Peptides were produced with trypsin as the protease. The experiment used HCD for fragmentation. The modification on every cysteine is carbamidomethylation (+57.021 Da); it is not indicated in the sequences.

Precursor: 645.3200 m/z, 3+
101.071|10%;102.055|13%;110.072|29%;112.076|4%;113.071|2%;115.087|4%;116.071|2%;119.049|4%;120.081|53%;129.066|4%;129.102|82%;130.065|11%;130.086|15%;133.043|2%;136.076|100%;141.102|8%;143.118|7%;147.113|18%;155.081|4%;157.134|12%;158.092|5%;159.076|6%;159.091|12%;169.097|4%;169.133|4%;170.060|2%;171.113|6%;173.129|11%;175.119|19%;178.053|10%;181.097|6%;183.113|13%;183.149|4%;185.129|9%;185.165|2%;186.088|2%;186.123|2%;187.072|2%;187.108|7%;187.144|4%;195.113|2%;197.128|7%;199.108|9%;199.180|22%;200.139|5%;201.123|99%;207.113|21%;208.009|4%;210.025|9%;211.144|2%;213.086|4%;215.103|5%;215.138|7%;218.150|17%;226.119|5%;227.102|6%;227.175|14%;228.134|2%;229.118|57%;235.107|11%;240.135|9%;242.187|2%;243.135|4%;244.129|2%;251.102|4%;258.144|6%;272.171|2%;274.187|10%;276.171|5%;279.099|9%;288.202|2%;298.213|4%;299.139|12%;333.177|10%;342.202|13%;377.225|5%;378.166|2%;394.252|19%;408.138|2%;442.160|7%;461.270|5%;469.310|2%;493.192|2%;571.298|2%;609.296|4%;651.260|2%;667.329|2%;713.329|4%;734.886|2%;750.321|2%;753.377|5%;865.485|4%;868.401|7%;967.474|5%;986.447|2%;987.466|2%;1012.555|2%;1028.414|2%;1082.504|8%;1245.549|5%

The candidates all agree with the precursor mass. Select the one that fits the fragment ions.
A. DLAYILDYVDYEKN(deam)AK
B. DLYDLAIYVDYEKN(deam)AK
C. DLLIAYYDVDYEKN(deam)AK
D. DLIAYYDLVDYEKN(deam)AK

C: DLLIAYYDVDYEKN(deam)AK.

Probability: 99%
Matched peaks: 102.055 immonium E, 129.102 y1-H2O, 130.086 y1-NH3, 136.076 immonium Y, 147.113 y1, 200.139 y2-H2O, 201.123 a2, 218.150 y2, 229.118 b2, 298.213 internal LIA, 333.177 y3, 342.202 b3, 378.166 internal YDV, 408.138 internal DYE, 442.160 internal YYD, 461.270 y4, 493.192 internal YDVD, 753.377 y6, 868.401 y7, 967.474 b8, 1082.504 y9, 1245.549 y10